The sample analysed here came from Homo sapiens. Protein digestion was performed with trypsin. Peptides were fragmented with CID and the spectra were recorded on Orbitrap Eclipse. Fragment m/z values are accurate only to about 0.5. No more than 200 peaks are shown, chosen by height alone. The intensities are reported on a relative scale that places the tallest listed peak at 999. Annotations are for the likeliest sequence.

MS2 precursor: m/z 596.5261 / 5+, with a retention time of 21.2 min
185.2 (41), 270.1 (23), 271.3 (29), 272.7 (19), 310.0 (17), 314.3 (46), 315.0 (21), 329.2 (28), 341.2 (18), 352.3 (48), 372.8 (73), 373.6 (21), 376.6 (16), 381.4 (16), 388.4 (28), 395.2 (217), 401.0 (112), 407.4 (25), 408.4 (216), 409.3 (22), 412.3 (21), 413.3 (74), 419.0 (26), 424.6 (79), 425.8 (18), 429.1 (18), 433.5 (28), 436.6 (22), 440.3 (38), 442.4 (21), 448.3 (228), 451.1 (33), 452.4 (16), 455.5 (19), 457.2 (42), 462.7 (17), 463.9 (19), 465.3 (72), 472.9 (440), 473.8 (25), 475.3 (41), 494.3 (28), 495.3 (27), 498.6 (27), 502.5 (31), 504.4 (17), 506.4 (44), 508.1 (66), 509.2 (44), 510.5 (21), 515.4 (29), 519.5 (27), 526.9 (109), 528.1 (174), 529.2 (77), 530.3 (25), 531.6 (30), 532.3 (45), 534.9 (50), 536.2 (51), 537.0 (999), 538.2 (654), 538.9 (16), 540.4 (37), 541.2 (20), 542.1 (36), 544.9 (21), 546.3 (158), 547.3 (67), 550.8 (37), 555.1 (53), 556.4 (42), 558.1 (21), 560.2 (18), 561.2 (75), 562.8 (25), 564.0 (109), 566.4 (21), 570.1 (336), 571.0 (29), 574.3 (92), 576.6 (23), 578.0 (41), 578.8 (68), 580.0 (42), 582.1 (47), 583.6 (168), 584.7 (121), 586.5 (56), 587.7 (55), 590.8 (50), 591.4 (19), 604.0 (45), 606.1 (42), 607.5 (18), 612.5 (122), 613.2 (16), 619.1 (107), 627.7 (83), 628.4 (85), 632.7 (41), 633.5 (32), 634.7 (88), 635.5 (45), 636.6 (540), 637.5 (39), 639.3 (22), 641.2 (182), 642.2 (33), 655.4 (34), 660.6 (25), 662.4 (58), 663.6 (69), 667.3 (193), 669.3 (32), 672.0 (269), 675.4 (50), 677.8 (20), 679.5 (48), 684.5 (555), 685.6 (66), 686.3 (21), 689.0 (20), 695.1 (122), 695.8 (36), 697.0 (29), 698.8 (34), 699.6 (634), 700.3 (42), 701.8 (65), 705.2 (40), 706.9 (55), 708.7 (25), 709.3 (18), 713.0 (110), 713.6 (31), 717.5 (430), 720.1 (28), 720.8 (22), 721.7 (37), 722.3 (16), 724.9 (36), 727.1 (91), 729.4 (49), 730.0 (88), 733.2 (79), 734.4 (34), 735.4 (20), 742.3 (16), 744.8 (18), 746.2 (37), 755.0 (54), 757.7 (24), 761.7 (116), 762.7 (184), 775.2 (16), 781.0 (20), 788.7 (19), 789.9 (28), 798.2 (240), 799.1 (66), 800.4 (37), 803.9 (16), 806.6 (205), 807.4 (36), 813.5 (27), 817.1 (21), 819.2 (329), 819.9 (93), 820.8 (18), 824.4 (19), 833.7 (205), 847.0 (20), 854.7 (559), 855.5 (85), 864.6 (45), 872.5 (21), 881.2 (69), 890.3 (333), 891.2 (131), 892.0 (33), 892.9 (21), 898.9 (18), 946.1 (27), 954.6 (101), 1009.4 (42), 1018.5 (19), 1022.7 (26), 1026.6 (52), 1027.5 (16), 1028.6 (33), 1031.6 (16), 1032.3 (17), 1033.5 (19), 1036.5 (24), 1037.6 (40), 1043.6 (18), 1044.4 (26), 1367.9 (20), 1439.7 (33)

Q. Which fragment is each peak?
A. 408.4 -> y4(2+) | 472.9 -> y5(2+) | 537.0 -> y6(2+) | 672.0 -> y9(2+) | 806.6 -> y12(2+) | 641.2 -> y15(3+) | 185.2 -> b2 | 314.3 -> b3 | 1367.9 -> b10 | 684.5 -> b10(2+) | 761.7 -> b12(2+) | 819.2 -> b13(2+) | 546.3 -> b13(3+) | 854.7 -> b14(2+) | 570.1 -> b14(3+) | 890.3 -> b15(2+) | 636.6 -> b16(3+) or y8(2+)

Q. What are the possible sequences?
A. LAELQAK(tmtpro)HGDPGDAAQQEAK(tmtpro)HR (high, 99%)

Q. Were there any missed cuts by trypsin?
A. 2 (after K7 and K20).

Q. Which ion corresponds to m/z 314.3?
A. At m/z 314.3 the ion is b3, which denotes the first 3 residues (LAE), charge 1+.